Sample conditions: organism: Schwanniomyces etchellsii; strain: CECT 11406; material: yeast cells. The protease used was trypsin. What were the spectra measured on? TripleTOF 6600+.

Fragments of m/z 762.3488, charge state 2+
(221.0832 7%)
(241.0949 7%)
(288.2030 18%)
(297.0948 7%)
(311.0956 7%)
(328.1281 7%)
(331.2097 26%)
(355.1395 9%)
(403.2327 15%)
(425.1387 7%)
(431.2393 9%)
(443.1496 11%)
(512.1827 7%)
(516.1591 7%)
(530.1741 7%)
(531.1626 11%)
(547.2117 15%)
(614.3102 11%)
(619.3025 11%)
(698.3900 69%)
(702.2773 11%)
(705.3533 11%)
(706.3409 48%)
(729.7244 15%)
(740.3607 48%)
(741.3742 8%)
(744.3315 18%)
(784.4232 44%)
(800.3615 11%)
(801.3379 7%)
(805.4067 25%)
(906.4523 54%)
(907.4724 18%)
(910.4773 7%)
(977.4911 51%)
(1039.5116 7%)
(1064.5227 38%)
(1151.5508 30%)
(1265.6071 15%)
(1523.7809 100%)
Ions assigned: 288.2030 is y2 +IR; 403.2327 is y3 +D; 619.3025 is y5 +TD; 706.3409 is y6 +S; 805.4067 is y7 +V; 906.4523 is y8 +T; 977.4911 is y9 +A; 1064.5227 is y10 +S; 1151.5508 is y11 +S; 1265.6071 is y12 +N; 547.2117 is b7; 241.0949 is b4-H2O; 355.1395 is b5-H2O; 443.1496 is b6-NH3; 702.2773 is b9-NH3; 800.3615 is b10-H2O; 801.3379 is b10-NH3
ID: GGSGNSSATVSTDDIR (almost certain)
PTMs: none | Theoretical neutral mass: 1522.6859 Da | Precursor error: -1.9 ppm | Explained intensity: 45% | Bonds covered: 10 of 15 | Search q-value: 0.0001 | Neutral mass: 1522.683 Da